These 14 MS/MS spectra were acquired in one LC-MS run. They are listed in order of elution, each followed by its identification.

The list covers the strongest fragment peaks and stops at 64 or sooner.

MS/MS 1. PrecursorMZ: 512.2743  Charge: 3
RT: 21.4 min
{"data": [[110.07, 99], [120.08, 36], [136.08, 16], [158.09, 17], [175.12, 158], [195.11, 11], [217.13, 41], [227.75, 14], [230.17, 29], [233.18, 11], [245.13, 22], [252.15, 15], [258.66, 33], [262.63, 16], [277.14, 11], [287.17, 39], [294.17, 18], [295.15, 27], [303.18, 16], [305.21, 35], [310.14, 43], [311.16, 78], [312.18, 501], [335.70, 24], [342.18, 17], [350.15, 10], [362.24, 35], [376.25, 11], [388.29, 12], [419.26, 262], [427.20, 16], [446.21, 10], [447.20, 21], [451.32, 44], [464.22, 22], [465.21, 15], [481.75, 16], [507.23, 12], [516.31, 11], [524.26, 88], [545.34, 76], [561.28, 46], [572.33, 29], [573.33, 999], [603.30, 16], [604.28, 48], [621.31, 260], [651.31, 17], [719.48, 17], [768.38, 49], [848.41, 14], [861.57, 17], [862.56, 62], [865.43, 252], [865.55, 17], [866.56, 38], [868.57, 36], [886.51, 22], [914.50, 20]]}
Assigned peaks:
m/z 175.12: y_1 +R
m/z 312.18: y_2 +H
m/z 427.20: y_3 +D
m/z 524.26: y_4 +P
m/z 262.63: y_4²⁺
m/z 621.31: y_5 +P
m/z 311.16: y_5²⁺
m/z 768.38: y_6 +F
m/z 865.43: y_7 +P
m/z 481.75: y_8²⁺ +P
m/z 362.24: b_1 +(tmtpro)-G
m/z 419.26: b_2 +G
m/z 516.31: b_3 +P
m/z 573.33: b_4 +G
m/z 914.50: b_7 +PPF
m/z 158.09: y_1-NH3
m/z 294.17: y_2-H2O
m/z 295.15: y_2-NH3
m/z 507.23: y_4-NH3
m/z 603.30: y_5-H2O
m/z 604.28: y_5-NH3
m/z 848.41: y_7-NH3
m/z 545.34: a_4
m/z 886.51: a_7
m/z 195.11: int PP
m/z 217.13: int PF-CO
m/z 245.13: int PF
m/z 310.14: int PPD
m/z 342.18: int PPF
m/z 350.15: int PDH
m/z 447.20: int PPDH
m/z 651.31: int PPFPPD
m/z 110.07: Imm-H
m/z 120.08: Imm-F
m/z 305.21: whole tag
Matches: {"(tmtpro)-GGPGPPFPPDHR": "99%"}

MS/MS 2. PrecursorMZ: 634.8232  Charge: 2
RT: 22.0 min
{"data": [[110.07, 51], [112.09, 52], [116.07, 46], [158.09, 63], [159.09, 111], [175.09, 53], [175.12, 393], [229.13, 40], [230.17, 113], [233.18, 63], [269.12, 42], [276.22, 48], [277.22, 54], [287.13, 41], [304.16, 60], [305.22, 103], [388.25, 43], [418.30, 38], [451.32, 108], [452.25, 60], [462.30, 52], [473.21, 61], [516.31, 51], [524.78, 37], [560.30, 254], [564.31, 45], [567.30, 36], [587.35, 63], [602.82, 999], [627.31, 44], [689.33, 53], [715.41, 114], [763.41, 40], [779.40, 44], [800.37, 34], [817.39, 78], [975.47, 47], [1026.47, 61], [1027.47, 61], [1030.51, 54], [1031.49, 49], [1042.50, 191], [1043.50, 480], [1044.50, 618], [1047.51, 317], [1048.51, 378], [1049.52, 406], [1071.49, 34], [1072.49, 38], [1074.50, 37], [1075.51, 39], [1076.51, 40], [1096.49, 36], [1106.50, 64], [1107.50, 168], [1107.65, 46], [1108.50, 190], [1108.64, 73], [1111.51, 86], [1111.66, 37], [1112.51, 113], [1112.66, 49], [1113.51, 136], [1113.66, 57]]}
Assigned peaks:
m/z 175.12: y_1 +R
m/z 304.16: y_2 +E
m/z 689.33: y_5 +AQW
m/z 817.39: y_6 +Q
m/z 452.25: b_1 +(tmtpro)-M(ox)
m/z 779.40: b_4 +QAQ
m/z 158.09: y_1-NH3
m/z 287.13: y_2-NH3
m/z 473.21: y_3-NH3
m/z 800.37: y_6-NH3
m/z 516.31: b_2-CH4SO
m/z 587.35: b_3-CH4SO
m/z 715.41: b_4-CH4SO
m/z 1076.51: b_6-H2O
m/z 602.82: precursor-CH4SO²⁺
m/z 112.09: Imm-R-NH3
m/z 159.09: Imm-W
m/z 305.22: whole tag
Matches: {"(tmtpro)-M(ox)QAQWER": "90%"}

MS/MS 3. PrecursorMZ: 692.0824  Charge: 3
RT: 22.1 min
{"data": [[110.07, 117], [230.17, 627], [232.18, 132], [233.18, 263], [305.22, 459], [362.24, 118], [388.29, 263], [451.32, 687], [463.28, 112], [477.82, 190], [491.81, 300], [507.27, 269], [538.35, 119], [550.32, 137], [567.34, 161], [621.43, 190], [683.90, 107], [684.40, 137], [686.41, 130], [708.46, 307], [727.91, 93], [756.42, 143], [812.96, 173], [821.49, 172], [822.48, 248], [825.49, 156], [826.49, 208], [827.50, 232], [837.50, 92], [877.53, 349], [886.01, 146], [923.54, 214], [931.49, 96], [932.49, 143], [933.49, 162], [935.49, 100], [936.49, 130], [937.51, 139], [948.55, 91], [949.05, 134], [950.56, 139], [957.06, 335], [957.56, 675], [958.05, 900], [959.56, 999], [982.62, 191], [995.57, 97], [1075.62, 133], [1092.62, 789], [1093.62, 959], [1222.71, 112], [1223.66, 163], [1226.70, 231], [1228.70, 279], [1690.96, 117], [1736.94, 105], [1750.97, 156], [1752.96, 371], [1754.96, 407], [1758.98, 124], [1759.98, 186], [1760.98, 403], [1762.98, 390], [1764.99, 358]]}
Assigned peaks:
m/z 451.32: y_1 +K(tmtpro)
m/z 621.43: y_3 +GL
m/z 708.46: y_4 +S
m/z 837.50: y_5 +E
m/z 995.57: y_7 +GT
m/z 1092.62: y_8 +P
m/z 362.24: b_1 +(tmtpro)-G
m/z 463.28: b_2 +T
m/z 550.32: b_3 +S
m/z 982.62: b_4 +K(tmtpro)
m/z 491.81: b_4²⁺
m/z 683.90: b_8²⁺
m/z 686.41: precursor-NH3³⁺
m/z 305.22: whole tag
m/z 684.40: b_8²⁺ iso1
m/z 1093.62: y_8 iso1
Matches: {"(tmtpro)-GTSK(tmtpro)PGTESGLK(tmtpro)": "99%"}

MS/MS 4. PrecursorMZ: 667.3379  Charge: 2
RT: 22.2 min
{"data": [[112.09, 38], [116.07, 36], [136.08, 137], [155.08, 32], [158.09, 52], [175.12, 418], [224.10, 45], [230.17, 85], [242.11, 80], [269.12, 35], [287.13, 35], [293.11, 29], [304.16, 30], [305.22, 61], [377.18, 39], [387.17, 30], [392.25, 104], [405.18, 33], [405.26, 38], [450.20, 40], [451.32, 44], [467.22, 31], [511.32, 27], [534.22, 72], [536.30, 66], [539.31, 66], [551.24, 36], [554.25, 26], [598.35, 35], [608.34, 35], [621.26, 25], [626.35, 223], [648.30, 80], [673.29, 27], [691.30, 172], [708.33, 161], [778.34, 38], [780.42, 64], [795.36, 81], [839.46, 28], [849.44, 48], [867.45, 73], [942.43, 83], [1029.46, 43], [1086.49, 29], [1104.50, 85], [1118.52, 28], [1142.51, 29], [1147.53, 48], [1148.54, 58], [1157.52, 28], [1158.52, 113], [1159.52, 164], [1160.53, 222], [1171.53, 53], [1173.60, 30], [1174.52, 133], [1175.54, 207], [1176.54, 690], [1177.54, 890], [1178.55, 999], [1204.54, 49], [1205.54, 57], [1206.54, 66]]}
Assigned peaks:
m/z 175.12: y_1 +R
m/z 304.16: y_2 +E
m/z 467.22: y_3 +Y
m/z 554.25: y_4 +S
m/z 708.33: y_6 +PG
m/z 795.36: y_7 +S
m/z 942.43: y_8 +F
m/z 392.25: b_1 +(tmtpro)-S
m/z 539.31: b_2 +F
m/z 626.35: b_3 +S
m/z 780.42: b_5 +PG
m/z 867.45: b_6 +S
m/z 158.09: y_1-NH3
m/z 287.13: y_2-NH3
m/z 450.20: y_3-NH3
m/z 691.30: y_6-NH3
m/z 778.34: y_7-NH3
m/z 608.34: b_3-H2O
m/z 849.44: b_6-H2O
m/z 511.32: a_2
m/z 598.35: a_3
m/z 839.46: a_6
m/z 224.10: int SPG-H2O
m/z 242.11: int SPG
m/z 405.18: int PGSY
m/z 534.22: int PGSYE
m/z 112.09: Imm-R-NH3
m/z 136.08: Imm-Y
m/z 305.22: whole tag
Matches: {"(tmtpro)-SFSPGSYER": "99%"}

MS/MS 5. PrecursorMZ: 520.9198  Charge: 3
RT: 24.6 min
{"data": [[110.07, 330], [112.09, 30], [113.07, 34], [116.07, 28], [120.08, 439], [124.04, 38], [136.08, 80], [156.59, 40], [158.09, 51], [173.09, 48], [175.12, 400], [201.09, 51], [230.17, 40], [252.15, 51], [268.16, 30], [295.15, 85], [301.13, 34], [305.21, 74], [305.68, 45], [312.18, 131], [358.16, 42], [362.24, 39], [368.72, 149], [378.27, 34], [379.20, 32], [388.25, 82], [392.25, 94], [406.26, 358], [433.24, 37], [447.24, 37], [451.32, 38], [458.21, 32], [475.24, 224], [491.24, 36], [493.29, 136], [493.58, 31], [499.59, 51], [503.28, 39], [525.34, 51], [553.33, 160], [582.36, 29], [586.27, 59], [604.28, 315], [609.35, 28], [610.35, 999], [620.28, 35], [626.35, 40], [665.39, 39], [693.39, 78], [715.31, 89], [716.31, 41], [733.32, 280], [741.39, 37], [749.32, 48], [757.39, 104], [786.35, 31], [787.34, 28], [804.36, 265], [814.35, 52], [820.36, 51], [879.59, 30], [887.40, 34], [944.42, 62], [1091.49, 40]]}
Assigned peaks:
m/z 175.12: y_1 +R
m/z 312.18: y_2 +H
m/z 156.59: y_2²⁺
m/z 475.24: y_3 +Y
m/z 604.28: y_4 +E
m/z 733.32: y_5 +E
m/z 804.36: y_6 +A
m/z 406.26: b_1 +(tmtpro)-T
m/z 553.33: b_2 +F
m/z 610.35: b_3 +G
m/z 757.39: b_4 +M(ox)
m/z 158.09: y_1-NH3
m/z 295.15: y_2-NH3
m/z 458.21: y_3-NH3
m/z 586.27: y_4-H2O
m/z 715.31: y_5-H2O
m/z 358.16: y_5-H2O²⁺
m/z 786.35: y_6-H2O
m/z 787.34: y_6-NH3
m/z 887.40: y_7-CH4SO
m/z 944.42: y_8-CH4SO
m/z 1091.49: y_9-CH4SO
m/z 693.39: b_4-CH4SO
m/z 378.27: a_1
m/z 525.34: a_2
m/z 582.36: a_3
m/z 499.59: precursor-CH4SO³⁺
m/z 173.09: int AE-CO
m/z 201.09: int AE
m/z 301.13: int YH
m/z 110.07: Imm-H
m/z 112.09: Imm-R-NH3
m/z 120.08: Imm-F
m/z 136.08: Imm-Y
m/z 305.21: whole tag
Matches: {"(tmtpro)-TFGM(ox)AEEYHR": "99%"}

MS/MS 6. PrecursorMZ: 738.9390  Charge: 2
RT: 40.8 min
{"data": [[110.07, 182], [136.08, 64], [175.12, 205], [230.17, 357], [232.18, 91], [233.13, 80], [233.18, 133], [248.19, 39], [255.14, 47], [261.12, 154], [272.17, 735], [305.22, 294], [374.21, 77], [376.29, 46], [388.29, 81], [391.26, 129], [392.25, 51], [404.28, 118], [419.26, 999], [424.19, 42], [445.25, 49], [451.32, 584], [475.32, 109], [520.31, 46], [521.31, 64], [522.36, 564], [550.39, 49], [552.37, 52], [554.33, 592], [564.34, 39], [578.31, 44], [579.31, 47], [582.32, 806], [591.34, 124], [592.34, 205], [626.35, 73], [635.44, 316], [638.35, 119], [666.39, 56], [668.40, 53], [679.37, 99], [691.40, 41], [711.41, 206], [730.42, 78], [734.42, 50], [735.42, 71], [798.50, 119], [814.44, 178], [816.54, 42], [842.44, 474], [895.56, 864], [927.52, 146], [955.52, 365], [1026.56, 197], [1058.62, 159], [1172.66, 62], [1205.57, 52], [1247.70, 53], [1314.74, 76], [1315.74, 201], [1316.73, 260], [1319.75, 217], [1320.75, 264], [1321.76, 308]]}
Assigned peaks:
m/z 451.32: y_1 +K(tmtpro)
m/z 522.36: y_2 +A
m/z 635.44: y_3 +I
m/z 798.50: y_4 +Y
m/z 895.56: y_5 +P
m/z 1058.62: y_6 +Y
m/z 419.26: b_1 +(tmtpro)-N
m/z 582.32: b_2 +Y
m/z 679.37: b_3 +P
m/z 842.44: b_4 +Y
m/z 955.52: b_5 +I
m/z 1026.56: b_6 +A
m/z 391.26: a_1
m/z 554.33: a_2
m/z 814.44: a_4
m/z 927.52: a_5
m/z 730.42: precursor-NH3²⁺
m/z 233.13: int YP-CO
m/z 261.12: int YP
m/z 374.21: int PYI
m/z 424.19: int YPY
m/z 445.25: int PYIA
m/z 136.08: Imm-Y
m/z 305.22: whole tag
Matches: {"(tmtpro)-NYPYIAK(tmtpro)": "99%"}

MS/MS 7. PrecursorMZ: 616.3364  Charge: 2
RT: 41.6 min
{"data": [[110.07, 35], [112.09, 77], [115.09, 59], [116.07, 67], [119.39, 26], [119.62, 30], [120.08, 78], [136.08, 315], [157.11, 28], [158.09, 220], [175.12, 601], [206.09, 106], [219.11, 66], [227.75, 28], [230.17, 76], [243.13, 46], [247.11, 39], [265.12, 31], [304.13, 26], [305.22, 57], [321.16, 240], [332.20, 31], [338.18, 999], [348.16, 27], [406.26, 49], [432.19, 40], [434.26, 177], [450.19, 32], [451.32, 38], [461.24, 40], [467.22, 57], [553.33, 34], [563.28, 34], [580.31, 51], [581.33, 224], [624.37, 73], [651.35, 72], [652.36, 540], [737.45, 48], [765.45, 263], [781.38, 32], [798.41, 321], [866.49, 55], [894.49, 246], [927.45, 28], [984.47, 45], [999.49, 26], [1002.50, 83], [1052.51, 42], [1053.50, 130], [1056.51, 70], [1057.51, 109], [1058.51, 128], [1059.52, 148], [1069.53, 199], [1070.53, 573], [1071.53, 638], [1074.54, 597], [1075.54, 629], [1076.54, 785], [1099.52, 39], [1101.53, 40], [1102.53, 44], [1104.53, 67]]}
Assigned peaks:
m/z 175.12: y_1 +R
m/z 338.18: y_2 +Y
m/z 467.22: y_3 +E
m/z 580.31: y_4 +L
m/z 651.35: y_5 +A
m/z 798.41: y_6 +F
m/z 434.26: b_1 +(tmtpro)-E
m/z 581.33: b_2 +F
m/z 652.36: b_3 +A
m/z 765.45: b_4 +L
m/z 894.49: b_5 +E
m/z 157.11: y_1-H2O
m/z 158.09: y_1-NH3
m/z 321.16: y_2-NH3
m/z 450.19: y_3-NH3
m/z 563.28: y_4-NH3
m/z 781.38: y_6-NH3
m/z 406.26: a_1
m/z 553.33: a_2
m/z 624.37: a_3
m/z 737.45: a_4
m/z 866.49: a_5
m/z 219.11: int FA
m/z 243.13: int LE
m/z 332.20: int FAL
m/z 461.24: int FALE
m/z 112.09: Imm-R-NH3
m/z 120.08: Imm-F
m/z 136.08: Imm-Y
m/z 305.22: whole tag
Matches: {"(tmtpro)-EFALEYR": "99%"}

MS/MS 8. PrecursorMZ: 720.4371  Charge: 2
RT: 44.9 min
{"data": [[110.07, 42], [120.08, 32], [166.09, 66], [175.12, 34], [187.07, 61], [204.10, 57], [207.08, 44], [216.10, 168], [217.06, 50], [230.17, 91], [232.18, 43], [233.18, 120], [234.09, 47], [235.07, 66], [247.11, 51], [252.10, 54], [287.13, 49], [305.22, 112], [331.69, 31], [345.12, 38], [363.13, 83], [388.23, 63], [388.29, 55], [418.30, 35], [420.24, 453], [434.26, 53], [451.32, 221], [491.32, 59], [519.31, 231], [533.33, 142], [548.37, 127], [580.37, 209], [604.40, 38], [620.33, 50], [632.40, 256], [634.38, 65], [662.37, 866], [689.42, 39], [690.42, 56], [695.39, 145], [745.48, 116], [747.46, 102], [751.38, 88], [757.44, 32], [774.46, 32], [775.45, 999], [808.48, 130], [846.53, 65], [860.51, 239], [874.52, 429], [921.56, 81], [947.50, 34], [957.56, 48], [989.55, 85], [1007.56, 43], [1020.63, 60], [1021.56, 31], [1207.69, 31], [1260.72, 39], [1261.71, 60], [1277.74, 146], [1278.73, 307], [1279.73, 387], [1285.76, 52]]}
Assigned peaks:
m/z 451.32: y_1 +K(tmtpro)
m/z 580.37: y_2 +E
m/z 695.39: y_3 +D
m/z 808.48: y_4 +L
m/z 921.56: y_5 +I
m/z 1020.63: y_6 +V
m/z 420.24: b_1 +(tmtpro)-D
m/z 519.31: b_2 +V
m/z 632.40: b_3 +I
m/z 745.48: b_4 +L
m/z 860.51: b_5 +D
m/z 989.55: b_6 +E
m/z 491.32: a_2
m/z 604.40: a_3
m/z 305.22: whole tag
Matches: {"(tmtpro)-DVILDEK(tmtpro)": "99%"}

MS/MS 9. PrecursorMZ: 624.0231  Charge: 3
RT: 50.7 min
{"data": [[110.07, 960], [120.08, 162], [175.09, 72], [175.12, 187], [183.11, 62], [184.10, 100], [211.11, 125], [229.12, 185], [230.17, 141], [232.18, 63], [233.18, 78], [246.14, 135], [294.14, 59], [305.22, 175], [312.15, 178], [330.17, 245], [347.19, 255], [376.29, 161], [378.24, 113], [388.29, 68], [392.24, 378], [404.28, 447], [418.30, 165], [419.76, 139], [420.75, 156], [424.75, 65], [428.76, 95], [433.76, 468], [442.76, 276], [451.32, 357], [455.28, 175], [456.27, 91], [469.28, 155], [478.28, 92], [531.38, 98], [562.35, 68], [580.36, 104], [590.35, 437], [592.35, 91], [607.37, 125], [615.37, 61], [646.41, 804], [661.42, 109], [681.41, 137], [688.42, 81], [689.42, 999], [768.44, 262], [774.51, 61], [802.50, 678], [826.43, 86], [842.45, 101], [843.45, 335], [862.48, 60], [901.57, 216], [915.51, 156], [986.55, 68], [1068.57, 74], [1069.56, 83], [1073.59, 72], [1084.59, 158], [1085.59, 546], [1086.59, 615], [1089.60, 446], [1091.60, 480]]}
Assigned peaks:
m/z 451.32: y_1 +K(tmtpro)
m/z 580.36: y_2 +E
m/z 681.41: y_3 +T
m/z 768.44: y_4 +S
m/z 915.51: y_5 +F
m/z 986.55: y_6 +A
m/z 418.30: b_1 +(tmtpro)-I
m/z 531.38: b_2 +L
m/z 646.41: b_3 +D
m/z 392.24: b_4²⁺ +H
m/z 442.76: b_5²⁺ +T
m/z 478.28: b_6²⁺ +A
m/z 562.35: y_2-H2O
m/z 433.76: b_5-H2O²⁺
m/z 469.28: b_6-H2O²⁺
m/z 110.07: Imm-H
m/z 120.08: Imm-F
m/z 305.22: whole tag
Matches: {"(tmtpro)-ILDHTAFSTEK(tmtpro)": "99%"}

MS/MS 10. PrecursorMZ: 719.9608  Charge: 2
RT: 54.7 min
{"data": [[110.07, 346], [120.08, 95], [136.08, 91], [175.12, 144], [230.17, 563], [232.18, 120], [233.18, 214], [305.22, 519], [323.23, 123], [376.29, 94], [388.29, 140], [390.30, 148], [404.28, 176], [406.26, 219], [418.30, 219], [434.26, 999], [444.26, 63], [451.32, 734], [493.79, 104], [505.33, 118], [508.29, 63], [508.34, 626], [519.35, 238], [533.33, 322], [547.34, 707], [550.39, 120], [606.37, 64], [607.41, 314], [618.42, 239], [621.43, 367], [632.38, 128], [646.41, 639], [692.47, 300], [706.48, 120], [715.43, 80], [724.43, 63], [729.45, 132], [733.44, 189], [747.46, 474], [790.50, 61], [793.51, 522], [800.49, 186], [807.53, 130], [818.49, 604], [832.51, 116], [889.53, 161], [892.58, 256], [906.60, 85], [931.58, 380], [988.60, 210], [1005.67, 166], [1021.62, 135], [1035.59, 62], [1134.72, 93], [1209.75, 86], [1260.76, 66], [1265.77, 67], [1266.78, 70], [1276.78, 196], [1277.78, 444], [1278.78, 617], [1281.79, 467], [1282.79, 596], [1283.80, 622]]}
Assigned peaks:
m/z 451.32: y_1 +K(tmtpro)
m/z 508.34: y_2 +G
m/z 621.43: y_3 +L
m/z 793.51: y_5 +TA
m/z 892.58: y_6 +V
m/z 1005.67: y_7 +I
m/z 434.26: b_1 +(tmtpro)-E
m/z 547.34: b_2 +I
m/z 646.41: b_3 +V
m/z 747.46: b_4 +T
m/z 818.49: b_5 +A
m/z 931.58: b_6 +L
m/z 988.60: b_7 +G
m/z 729.45: b_4-H2O
m/z 800.49: b_5-H2O
m/z 406.26: a_1
m/z 519.35: a_2
m/z 618.42: a_3
m/z 790.50: a_5
m/z 305.22: whole tag
Matches: {"(tmtpro)-EIVTALGK(tmtpro)": "99%"}

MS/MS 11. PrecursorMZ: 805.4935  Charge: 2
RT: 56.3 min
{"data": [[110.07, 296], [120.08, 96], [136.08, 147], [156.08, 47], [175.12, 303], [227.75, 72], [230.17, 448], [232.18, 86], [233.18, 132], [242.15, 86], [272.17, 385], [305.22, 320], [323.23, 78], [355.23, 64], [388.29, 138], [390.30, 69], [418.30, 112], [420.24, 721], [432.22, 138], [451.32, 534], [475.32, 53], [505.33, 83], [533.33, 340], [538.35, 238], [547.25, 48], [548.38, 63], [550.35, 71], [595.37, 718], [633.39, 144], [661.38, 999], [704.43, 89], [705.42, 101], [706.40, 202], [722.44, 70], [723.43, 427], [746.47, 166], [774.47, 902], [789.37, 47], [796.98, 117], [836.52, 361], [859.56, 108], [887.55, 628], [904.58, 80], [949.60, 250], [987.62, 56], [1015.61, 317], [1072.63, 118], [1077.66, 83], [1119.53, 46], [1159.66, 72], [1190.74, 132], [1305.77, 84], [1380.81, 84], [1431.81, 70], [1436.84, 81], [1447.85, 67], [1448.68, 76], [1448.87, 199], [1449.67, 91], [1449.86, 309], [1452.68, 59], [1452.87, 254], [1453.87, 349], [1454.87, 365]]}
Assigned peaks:
m/z 451.32: y_1 +K(tmtpro)
m/z 538.35: y_2 +S
m/z 595.37: y_3 +G
m/z 723.43: y_4 +Q
m/z 836.52: y_5 +L
m/z 949.60: y_6 +L
m/z 1077.66: y_7 +Q
m/z 1190.74: y_8 +L
m/z 420.24: b_1 +(tmtpro)-D
m/z 533.33: b_2 +L
m/z 661.38: b_3 +Q
m/z 774.47: b_4 +L
m/z 887.55: b_5 +L
m/z 1015.61: b_6 +Q
m/z 1072.63: b_7 +G
m/z 1159.66: b_8 +S
m/z 705.42: y_4-H2O
m/z 706.40: y_4-NH3
m/z 505.33: a_2
m/z 633.39: a_3
m/z 746.47: a_4
m/z 859.56: a_5
m/z 987.62: a_6
m/z 796.98: precursor-NH3²⁺
m/z 242.15: int LQ
m/z 355.23: int LQL
m/z 305.22: whole tag
Matches: {"(tmtpro)-DLQLLQGSK(tmtpro)": "99%"}

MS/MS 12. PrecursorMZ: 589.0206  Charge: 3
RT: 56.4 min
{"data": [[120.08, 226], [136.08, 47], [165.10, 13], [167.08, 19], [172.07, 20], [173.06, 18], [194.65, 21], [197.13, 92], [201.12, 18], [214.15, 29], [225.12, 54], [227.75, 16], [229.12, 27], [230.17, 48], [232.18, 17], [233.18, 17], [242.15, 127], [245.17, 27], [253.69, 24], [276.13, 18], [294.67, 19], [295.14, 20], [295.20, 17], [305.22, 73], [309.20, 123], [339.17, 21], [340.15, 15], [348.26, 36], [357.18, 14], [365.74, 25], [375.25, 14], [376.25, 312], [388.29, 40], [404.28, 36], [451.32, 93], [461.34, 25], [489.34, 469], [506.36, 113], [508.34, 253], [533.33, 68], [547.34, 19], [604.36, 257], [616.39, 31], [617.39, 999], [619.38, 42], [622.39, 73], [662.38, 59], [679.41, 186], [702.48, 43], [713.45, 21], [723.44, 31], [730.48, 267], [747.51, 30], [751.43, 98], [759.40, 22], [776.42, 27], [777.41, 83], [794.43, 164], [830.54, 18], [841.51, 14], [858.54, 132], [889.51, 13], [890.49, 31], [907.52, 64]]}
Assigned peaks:
m/z 451.32: y_1 +K(tmtpro)
m/z 508.34: y_2 +G
m/z 622.39: y_3 +N
m/z 679.41: y_4 +G
m/z 794.43: y_5 +D
m/z 907.52: y_6 +L
m/z 376.25: b_1 +(tmtpro)-A
m/z 489.34: b_2 +L
m/z 617.39: b_3 +Q
m/z 730.48: b_4 +L
m/z 858.54: b_5 +Q
m/z 662.38: y_4-NH3
m/z 776.42: y_5-H2O
m/z 777.41: y_5-NH3
m/z 889.51: y_6-H2O
m/z 890.49: y_6-NH3
m/z 713.45: b_4-NH3
m/z 841.51: b_5-NH3
m/z 348.26: a_1
m/z 461.34: a_2
m/z 702.48: a_4
m/z 830.54: a_5
m/z 172.07: int GN
m/z 173.06: int DG
m/z 201.12: int LD-CO
m/z 214.15: int LQ-CO
m/z 229.12: int LD
m/z 242.15: int LQ
m/z 357.18: int QLD
m/z 305.22: whole tag
Matches: {"(tmtpro)-ALQLQLDGNGK(tmtpro)": "99%"}

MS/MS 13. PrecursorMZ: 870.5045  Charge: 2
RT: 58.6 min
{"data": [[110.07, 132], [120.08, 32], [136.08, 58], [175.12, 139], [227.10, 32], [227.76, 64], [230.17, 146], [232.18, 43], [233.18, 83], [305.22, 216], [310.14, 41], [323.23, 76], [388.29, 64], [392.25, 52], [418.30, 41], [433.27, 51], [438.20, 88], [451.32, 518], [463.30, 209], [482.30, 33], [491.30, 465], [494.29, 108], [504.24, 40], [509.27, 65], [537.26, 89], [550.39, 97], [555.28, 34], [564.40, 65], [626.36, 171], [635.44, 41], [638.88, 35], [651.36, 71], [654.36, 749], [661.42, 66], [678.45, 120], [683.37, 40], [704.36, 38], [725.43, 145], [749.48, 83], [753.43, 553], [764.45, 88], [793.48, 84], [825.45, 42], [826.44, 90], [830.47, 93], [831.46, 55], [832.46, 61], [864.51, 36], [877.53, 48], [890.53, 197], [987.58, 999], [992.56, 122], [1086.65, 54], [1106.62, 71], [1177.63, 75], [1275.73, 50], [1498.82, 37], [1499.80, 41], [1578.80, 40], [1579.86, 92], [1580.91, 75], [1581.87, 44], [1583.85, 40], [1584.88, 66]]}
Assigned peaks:
m/z 451.32: y_1 +K(tmtpro)
m/z 550.39: y_2 +V
m/z 678.45: y_3 +Q
m/z 793.48: y_4 +D
m/z 890.53: y_5 +P
m/z 987.58: y_6 +P
m/z 494.29: y_6²⁺
m/z 1086.65: y_7 +V
m/z 491.30: b_1 +(tmtpro)-W
m/z 654.36: b_2 +Y
m/z 753.43: b_3 +V
m/z 661.42: y_3-NH3
m/z 463.30: a_1
m/z 626.36: a_2
m/z 725.43: a_3
m/z 310.14: int PPD
m/z 438.20: int PPDQ
m/z 537.26: int PPDQV
m/z 136.08: Imm-Y
m/z 305.22: whole tag
Matches: {"(tmtpro)-WYVPPDQVK(tmtpro)": "99%"}

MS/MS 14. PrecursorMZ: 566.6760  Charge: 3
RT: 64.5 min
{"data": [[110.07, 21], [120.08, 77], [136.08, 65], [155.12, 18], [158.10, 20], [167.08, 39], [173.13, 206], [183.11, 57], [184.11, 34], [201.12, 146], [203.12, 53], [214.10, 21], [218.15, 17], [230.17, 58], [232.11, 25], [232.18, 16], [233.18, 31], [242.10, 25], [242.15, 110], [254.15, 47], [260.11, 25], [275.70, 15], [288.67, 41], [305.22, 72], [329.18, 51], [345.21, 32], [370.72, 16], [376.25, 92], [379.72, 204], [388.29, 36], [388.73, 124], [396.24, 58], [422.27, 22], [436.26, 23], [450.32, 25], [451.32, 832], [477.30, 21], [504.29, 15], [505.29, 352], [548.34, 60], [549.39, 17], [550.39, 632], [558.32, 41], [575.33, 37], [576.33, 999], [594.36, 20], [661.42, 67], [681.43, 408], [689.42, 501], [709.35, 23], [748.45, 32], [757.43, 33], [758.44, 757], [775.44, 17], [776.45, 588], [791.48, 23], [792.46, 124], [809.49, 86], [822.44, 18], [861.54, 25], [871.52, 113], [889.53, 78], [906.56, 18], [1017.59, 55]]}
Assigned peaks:
m/z 451.32: y_1 +K(tmtpro)
m/z 550.39: y_2 +V
m/z 275.70: y_2²⁺
m/z 681.43: y_3 +M
m/z 809.49: y_4 +Q
m/z 376.25: b_1 +(tmtpro)-A
m/z 505.29: b_2 +E
m/z 576.33: b_3 +A
m/z 689.42: b_4 +I
m/z 776.45: b_5 +S
m/z 889.53: b_6 +L
m/z 1017.59: b_7 +Q
m/z 791.48: y_4-H2O
m/z 792.46: y_4-NH3
m/z 558.32: b_3-H2O
m/z 758.44: b_5-H2O
m/z 871.52: b_6-H2O
m/z 477.30: a_2
m/z 548.34: a_3
m/z 661.42: a_4
m/z 748.45: a_5
m/z 861.54: a_6
m/z 173.13: int IS-CO
m/z 183.11: int IS-H2O
m/z 201.12: int IS
m/z 232.11: int QM-CO
m/z 242.15: int LQ
m/z 260.11: int QM
m/z 329.18: int SLQ
m/z 305.22: whole tag
Matches: {"(tmtpro)-AEAISLQMVK(tmtpro)": "99%"}

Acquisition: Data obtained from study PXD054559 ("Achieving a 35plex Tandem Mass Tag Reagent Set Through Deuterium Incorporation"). The origin of the sample is Homo sapiens. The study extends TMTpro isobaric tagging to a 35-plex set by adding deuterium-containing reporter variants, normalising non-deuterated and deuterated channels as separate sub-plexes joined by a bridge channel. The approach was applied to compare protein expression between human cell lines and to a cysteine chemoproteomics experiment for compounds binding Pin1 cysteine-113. Enzyme used for proteolysis: trypsin. The technique used to fragment the peptides was HCD.